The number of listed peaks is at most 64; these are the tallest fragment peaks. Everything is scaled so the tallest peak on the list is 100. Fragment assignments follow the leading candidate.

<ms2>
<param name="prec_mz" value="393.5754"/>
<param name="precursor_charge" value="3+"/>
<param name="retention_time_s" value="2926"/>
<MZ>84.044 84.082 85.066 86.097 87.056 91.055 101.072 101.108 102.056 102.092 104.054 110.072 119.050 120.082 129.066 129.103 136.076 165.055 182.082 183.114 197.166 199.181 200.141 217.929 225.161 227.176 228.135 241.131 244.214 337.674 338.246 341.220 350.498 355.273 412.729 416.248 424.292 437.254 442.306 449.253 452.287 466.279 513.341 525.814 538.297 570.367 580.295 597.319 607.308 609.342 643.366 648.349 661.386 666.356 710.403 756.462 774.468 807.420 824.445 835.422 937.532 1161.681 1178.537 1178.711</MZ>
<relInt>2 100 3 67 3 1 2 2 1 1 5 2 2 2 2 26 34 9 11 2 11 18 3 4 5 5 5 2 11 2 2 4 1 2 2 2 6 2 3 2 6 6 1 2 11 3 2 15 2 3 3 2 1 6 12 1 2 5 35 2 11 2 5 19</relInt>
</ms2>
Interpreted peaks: 182.082 -> y1, 466.279 -> y3, 597.319 -> y4, 710.403 -> y5, 824.445 -> y6, 412.729 -> y6++, 937.532 -> y7, 525.814 -> y8++, 355.273 -> b3, 449.253 -> y3-NH3, 580.295 -> y4-NH3, 807.420 -> y6-NH3, 225.161 -> b2-NH3, 338.246 -> b3-NH3, 452.287 -> b4-NH3, 101.108 -> a1, 1178.711 -> precursor, 199.181 -> internal II-CO, 200.141 -> internal IN-CO, 227.176 -> internal II, 228.135 -> internal IN, 341.220 -> internal IIN, 416.248 -> internal MRK, 84.082 -> imm. K-NH3, 86.097 -> imm. L/I, 87.056 -> imm. N, 104.054 -> imm. M, 136.076 -> imm. Y
Top hit: KIINLMRKY - very strong
PTMs: none | Formula: C54H95N15O12S | Explained intensity: 73% | Cleavages seen: 7 of 8 | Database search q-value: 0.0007 | Protein match: Lysosomal acid lipase/cholesteryl ester hydrolase (LIPA, P38571) | Location: 390-398
Probably co-isolated: KLLSAGATRVY/3 at m/z 393.57, with 437.254 -> y3, 442.306 -> b4, 513.341 -> b5, 538.297 -> y4, 570.367 -> b6, 609.342 -> y5, 666.356 -> y6

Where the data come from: The sample under study is from Homo sapiens. Experimental condition: extract: MHC class I immunoprecipitated peptides. No protease was added before measurement. Acquisition instrument: orbitrap.